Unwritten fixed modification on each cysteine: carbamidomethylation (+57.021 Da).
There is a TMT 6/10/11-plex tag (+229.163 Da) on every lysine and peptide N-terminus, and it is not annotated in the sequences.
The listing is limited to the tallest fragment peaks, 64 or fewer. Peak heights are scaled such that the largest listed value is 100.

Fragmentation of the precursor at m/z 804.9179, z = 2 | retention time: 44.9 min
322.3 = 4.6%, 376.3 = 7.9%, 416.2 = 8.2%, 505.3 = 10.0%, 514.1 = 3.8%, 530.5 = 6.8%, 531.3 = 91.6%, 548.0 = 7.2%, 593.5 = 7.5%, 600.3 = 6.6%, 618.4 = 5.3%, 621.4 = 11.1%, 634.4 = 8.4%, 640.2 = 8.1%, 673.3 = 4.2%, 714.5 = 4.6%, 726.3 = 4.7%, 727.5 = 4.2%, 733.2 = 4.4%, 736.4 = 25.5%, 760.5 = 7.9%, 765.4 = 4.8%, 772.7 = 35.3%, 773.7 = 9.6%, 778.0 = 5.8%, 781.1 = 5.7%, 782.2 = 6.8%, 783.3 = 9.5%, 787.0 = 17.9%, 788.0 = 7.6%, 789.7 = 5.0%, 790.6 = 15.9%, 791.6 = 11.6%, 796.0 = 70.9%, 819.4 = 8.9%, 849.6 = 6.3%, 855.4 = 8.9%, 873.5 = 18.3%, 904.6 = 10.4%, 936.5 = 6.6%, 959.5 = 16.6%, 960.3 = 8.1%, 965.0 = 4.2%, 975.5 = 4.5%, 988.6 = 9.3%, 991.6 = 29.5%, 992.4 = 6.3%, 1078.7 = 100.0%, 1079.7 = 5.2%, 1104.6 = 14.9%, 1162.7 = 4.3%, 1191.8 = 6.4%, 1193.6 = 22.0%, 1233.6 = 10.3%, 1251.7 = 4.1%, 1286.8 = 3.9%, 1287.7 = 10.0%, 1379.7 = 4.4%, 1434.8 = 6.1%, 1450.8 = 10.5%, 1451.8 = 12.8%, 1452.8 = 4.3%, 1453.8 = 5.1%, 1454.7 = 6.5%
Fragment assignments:
1078.7 y(8)
531.3 b(2)
796.0 prec-18^2
991.6 y(7)
1193.6 y(9)
790.6 y(5)
1104.6 b(8)
904.6 y(6)
1233.6 b(9)
505.3 y(2)
819.4 b(5)
634.4 y(3)
416.2 b(1)
376.3 y(1)
600.3 b(3)-18
992.4 y(7) 13C
618.4 b(3)
1079.7 y(8) 13C
975.5 b(7)
Peptide: WN(deam)SSNGVEEK
How sure: 98%
Modified residues: deamidation on N2; Molecular formula: C64[13C]8H111N15[15N]2O24; Error: +1.0 ppm; Intensity explained: 53%; Bond coverage: 8 of 9; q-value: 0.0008; Precursor neutral mass: 1607.821 Da; Residues the ladder does not order: G6-V7

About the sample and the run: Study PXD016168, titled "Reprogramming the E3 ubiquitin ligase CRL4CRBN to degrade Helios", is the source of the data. The sample was sourced from Homo sapiens. The sample: run type: fraction series; strain: Jurkat; material: cells; health: T-cell acute lymphoblastic leukemia cell line; time: 4 hours; tmt channels: vehicle (DMSO) x3, ALV1 1 µM, ALV2 1 µM; fraction: 11. Protease: trypsin. Note that the data were acquired on Orbitrap Fusion Lumos with CID fragmentation. Fragment m/z values are accurate only to about 0.5.